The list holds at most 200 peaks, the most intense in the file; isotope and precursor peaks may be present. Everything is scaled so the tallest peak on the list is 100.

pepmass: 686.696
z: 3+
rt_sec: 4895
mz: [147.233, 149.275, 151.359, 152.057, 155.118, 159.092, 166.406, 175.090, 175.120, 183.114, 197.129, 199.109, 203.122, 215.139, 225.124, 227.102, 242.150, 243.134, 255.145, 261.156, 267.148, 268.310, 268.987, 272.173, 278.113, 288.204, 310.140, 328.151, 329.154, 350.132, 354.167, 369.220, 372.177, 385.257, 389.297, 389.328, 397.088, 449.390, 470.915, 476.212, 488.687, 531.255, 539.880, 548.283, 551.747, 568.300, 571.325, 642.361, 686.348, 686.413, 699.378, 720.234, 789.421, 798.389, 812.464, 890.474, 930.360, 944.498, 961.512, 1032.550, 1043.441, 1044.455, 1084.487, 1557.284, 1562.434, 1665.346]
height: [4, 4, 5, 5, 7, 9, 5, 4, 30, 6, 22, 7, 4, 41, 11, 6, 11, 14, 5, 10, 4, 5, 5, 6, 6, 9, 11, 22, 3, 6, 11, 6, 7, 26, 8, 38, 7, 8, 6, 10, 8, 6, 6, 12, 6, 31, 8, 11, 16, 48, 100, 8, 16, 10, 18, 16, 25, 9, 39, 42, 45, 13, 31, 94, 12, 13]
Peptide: EIEITPETLAATLQTWNK
How sure: fairly confident, 90%
Also possible: none in contention
Matched intensity: 29%
Neutral mass: 2057.066 Da
Order not fixed by the main ion series: E1-I2, I4-L9, L13-Q14, T15-W16, N17-K18
Assigned peaks:
mz,ion
261.156,y2
548.283,y4
789.421,y6
890.474,y7
961.512,y8
1032.550,y9
243.134,b2
372.177,b3
531.255,y4-NH3
225.124,b2-H2O
354.167,b3-H2O
568.300,b5-H2O
215.139,a2
310.140,internal TPE-H2O
328.151,internal TPE
159.092,imm. W
329.154,internal TPE 13C

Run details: Experimental condition: organism: Treponema phagedenis; material: cell pellet. Protease used: trypsin. MS used: Q Exactive.